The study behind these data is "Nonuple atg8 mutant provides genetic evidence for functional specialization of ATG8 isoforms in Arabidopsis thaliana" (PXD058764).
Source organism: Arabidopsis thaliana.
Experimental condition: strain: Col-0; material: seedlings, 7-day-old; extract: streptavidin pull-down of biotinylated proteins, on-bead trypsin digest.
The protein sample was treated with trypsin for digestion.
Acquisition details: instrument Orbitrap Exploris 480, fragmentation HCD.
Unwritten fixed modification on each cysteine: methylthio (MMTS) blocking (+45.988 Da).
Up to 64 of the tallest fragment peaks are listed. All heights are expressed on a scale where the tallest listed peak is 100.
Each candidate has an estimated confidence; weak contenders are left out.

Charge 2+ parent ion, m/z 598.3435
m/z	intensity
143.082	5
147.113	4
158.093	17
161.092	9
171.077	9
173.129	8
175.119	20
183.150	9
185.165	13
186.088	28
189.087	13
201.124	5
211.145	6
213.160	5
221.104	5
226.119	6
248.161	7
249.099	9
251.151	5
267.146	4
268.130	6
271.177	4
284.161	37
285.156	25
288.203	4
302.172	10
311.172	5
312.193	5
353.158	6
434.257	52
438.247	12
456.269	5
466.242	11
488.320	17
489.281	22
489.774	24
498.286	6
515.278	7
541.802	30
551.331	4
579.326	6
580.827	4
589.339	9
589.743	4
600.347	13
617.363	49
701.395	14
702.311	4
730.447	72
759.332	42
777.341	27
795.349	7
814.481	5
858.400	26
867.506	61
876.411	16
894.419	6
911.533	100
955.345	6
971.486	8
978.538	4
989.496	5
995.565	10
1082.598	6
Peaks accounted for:
| m/z | ion |
|---|---|
| 175.12 | y1 +R |
| 288.20 | y2 +I |
| 488.32 | y4 +TV |
| 617.36 | y5 +E |
| 730.45 | y6 +L |
| 867.51 | y7 +H |
| 434.26 | y7++ |
| 995.57 | y8 +Q |
| 498.29 | y8++ |
| 1082.60 | y9 +S |
| 541.80 | y9++ |
| 201.12 | b2 +LS |
| 466.24 | b4 +QH |
| 579.33 | b5 +L |
| 158.09 | y1-NH3 |
| 271.18 | y2-NH3 |
| 978.54 | y8-NH3 |
| 489.28 | y8-H2O++ |
| 489.77 | y8-NH3++ |
| 311.17 | b3-H2O |
| 173.13 | a2 |
| 438.25 | a4 |
| 551.33 | a5 |
| 589.34 | precursor-H2O++ |
| 185.17 | internal-VI-CO |
| 213.16 | internal-VI |
| 251.15 | internal-HL |
| 353.16 | internal-SQH |
Peptide call: LSQHLETVIR
Match confidence: very high
Mods: none
Theoretical neutral mass: 1194.6721 Da
Explained intensity: 50%
Measured neutral mass: 1194.672 Da
Cleavage: one end was not made by the enzyme